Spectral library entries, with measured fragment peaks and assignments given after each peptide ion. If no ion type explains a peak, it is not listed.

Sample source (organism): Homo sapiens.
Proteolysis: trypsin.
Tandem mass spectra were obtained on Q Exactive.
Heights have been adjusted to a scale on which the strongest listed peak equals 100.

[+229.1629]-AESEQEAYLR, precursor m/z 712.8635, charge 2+
136.076 67 imm. Y
158.092 23 y(1)-NH3
175.119 94 y(1)
230.170 100 whole tag
258.108 17 internal-EQ
271.176 15 y(2)-NH3
273.212 26 a(1)
288.203 15 y(2)
301.207 22 b(1)
402.255 12 a(2)
430.249 41 b(2)
517.281 19 b(3)
522.303 34 y(4)
618.330 18 a(4)
646.323 56 b(4)
746.391 13 a(5)
774.381 44 b(5)
779.404 13 y(6)
875.430 22 a(6)
903.423 52 b(6)
974.461 43 b(7)
995.477 20 y(8)
1124.526 14 y(9)
Match probability: 0.99